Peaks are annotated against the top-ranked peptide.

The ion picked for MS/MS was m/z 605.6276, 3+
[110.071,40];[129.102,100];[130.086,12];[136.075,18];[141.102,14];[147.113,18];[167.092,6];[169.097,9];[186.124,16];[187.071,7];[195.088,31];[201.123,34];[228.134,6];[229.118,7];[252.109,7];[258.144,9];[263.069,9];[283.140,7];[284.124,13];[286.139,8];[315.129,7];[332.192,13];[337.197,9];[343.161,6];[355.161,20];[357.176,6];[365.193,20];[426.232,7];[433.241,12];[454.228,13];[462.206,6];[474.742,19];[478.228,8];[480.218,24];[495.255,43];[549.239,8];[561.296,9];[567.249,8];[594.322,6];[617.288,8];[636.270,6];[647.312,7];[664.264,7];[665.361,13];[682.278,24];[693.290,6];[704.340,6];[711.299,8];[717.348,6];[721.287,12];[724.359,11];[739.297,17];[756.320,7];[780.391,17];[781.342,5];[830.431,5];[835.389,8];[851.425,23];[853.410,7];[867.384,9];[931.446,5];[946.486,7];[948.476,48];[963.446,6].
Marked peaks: 147.11 y1 +K; 332.19 y3 +GQ; 495.26 y4 +Y; 594.32 y5 +V; 665.36 y6 +A; 780.39 y7 +D; 851.43 y8 +A; 948.48 y9 +P; 474.74 y9^2; 195.09 b2 +HG; 252.11 b3 +G; 365.19 b4 +L; 480.22 b5 +D; 567.25 b6 +S; 682.28 b7 +N(deam); 739.30 b8 +G; 129.10 y1-18; 130.09 y1-17; 258.14 y2-17; 478.23 y4-17; 931.45 y9-17; 462.21 b5-18; 549.24 b6-18; 664.26 b7-18; 721.29 b8-18; 167.09 a2; 337.20 a4; 711.30 a8; 141.10 int. PA-28; 169.10 int. PA; 186.12 int. GK; 187.07 int. AD; 201.12 int. LD-28; 228.13 int. GGL; 229.12 int. LD; 284.12 int. PAD; 286.14 int. GLD; 343.16 int. GGLD; 355.16 int. PADA; 357.18 int. ADAV; 454.23 int. PADAV; 617.29 int. PADAVY; 110.07 H immonium; 136.08 Y immonium
Potential peptides: {"HGGLDSN(deam)GKPADAVYGQK": "99%"}
Mods: deamidation on N7 | Chemical formula: C77H119N23O28 | Calculated monoisotopic mass: 1813.8595 Da | Error: +0.8 ppm | Matched intensity: 83% | Bond coverage: 15 of 17 | Protein match: Ras GTPase-activating protein-binding protein 1 (G3BP1, Q13283) | Location: 42-59 | Order not fixed by the main ion series: H1-G2, G16-Q17

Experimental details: Source organism: Homo sapiens. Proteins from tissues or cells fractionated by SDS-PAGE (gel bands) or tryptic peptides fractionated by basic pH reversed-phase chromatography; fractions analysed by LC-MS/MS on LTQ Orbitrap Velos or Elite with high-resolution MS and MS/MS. Experimental condition: clinical group: histologically normal; time: adult; material: B cells; extract: basic reversed-phase peptide fractionation; method: basic reversed-phase fractionation, LTQ Orbitrap Elite; fraction: 18. Which fragmentation method? HCD.